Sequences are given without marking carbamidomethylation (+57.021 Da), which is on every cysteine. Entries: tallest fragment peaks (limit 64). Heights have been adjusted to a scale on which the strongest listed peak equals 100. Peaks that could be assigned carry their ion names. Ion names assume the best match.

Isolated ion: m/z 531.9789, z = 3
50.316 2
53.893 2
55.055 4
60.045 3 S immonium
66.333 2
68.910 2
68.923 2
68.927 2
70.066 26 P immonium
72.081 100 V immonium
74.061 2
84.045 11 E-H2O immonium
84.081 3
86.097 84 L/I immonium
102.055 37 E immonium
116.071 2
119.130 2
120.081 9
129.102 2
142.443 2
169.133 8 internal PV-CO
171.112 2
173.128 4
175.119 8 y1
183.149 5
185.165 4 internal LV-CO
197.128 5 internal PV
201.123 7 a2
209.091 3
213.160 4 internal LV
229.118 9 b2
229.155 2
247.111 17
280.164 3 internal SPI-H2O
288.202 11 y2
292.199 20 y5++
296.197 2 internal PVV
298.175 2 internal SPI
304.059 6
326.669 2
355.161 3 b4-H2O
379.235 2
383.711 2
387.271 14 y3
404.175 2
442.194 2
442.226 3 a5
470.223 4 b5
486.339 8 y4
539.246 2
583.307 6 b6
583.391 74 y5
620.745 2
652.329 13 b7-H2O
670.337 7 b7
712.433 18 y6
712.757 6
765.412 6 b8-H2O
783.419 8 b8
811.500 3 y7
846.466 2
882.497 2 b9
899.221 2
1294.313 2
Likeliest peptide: LN[+0.9840]GSPISLVEPVVLR (0.98)
Elemental formula: C72H124N18O22
Monoisotopic mass: 1592.9138 Da
Precursor error: +0.7 ppm
Intensity explained: 83%
Backbone bonds with an ion: 11 of 14
Protein: Small subunit ribosomal protein S16 (CNAG_03780, J9VFY8)
Organism: Cryptococcus neoformans

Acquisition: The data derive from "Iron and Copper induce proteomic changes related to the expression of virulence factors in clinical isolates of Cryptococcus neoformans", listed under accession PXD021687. The sample was prepared from Cryptococcus neoformans VNI. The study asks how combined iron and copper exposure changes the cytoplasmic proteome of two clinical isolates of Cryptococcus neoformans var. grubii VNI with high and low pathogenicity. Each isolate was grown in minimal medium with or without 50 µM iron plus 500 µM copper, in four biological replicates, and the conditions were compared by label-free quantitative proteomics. Sample details: strain: clinical isolate 2807 (VNI); material: cytoplasmic protein extract of yeast cells; medium: minimal medium. The digest was prepared with trypsin. Mass spectrometer used: Q Exactive HF.